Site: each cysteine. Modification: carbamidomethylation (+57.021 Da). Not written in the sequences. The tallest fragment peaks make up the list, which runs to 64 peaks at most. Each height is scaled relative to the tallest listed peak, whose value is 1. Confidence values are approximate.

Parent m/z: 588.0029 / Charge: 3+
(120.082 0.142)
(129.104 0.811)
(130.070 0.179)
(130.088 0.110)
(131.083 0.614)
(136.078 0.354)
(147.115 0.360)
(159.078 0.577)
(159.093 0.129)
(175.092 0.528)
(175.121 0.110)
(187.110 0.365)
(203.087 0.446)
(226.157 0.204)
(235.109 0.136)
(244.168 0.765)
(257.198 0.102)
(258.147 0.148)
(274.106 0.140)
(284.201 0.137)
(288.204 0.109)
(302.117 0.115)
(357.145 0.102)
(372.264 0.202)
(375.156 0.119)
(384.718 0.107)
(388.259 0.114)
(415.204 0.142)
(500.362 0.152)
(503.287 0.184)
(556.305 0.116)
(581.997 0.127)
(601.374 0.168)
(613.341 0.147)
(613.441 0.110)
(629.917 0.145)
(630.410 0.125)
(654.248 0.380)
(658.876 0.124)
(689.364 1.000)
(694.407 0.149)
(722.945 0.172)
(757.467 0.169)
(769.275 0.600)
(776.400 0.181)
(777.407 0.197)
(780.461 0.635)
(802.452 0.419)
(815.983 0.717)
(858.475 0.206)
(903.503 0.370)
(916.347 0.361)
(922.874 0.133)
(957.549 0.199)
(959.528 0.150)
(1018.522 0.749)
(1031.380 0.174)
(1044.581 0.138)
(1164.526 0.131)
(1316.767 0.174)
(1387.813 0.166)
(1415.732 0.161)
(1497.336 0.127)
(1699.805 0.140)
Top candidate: MADWFRQTLLKKPK - very strong, 99%
Modified residues: none
Mass error: +6.2 ppm
Intensity explained: 34%
Source protein: Toll/interleukin-1 receptor domain-containing adapter protein (TIRAP, P58753)
Species: Homo sapiens
Observed mass: 1760.987 Da
Ion assignments: 120.082 immonium F | 129.104 y1-H2O | 130.088 y1-NH3 | 147.115 y1 | 159.093 immonium W | 175.092 a2 | 203.087 b2 | 226.157 y2-H2O | 244.168 y2 | 372.264 y3 | 500.362 y4 | 581.997 prec-H2O+++ | 613.441 y5 | 629.917 y10++ | 722.945 y11++ | 780.461 y12++ | 815.983 y13++

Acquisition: The specimen is from Homo sapiens. The digestion used trypsin. Fragmented by HCD.